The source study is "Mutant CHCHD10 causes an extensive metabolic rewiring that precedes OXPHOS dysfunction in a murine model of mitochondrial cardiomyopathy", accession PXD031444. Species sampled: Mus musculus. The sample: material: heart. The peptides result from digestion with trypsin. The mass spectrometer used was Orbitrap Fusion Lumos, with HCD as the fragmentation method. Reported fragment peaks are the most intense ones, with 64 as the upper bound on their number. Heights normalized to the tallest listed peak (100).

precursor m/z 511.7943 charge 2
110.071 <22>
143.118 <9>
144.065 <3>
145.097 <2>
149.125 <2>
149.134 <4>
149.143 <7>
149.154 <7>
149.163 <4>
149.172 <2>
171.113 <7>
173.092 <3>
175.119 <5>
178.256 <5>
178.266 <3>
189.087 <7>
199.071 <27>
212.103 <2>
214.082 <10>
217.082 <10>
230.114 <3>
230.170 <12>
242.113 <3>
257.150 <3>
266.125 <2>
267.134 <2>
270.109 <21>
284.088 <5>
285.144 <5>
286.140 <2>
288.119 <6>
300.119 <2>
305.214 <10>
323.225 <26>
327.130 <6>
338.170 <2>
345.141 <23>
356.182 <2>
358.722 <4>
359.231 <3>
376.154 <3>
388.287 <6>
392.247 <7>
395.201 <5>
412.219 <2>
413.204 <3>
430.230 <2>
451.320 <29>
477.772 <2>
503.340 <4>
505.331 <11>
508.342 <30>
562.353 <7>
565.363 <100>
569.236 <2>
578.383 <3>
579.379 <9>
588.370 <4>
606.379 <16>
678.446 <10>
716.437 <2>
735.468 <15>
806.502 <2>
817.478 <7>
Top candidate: DTAGLGGK(tmtpro) (confident, 99%)
Mods: a TMTpro tag on K8 | Precursor error: +1.2 ppm | Bond coverage: 6 of 7 | Source protein: von Willebrand factor A domain-containing protein 8 (Vwa8, Q8CC88) | Position in protein: 1577-1584 | Measured neutral mass: 1021.574 Da | Residues whose order the peaks leave open: D1-T2
Fragment annotation: internal-GL-CO at 143.118, internal-TA-CO at 145.097, internal-GL at 171.113, internal-TA at 173.092, a2 at 189.087, b2-H2O at 199.071, internal-TAG-H2O at 212.103, b2 at 217.082, internal-TAG at 230.114, b3-H2O at 270.109, b3 at 288.119, tag ion at 305.214, b4-H2O at 327.130, b4 at 345.141, y1 at 451.320, y2 at 508.342, y3 at 565.363, y4 at 678.446, y5 at 735.468, y6 at 806.502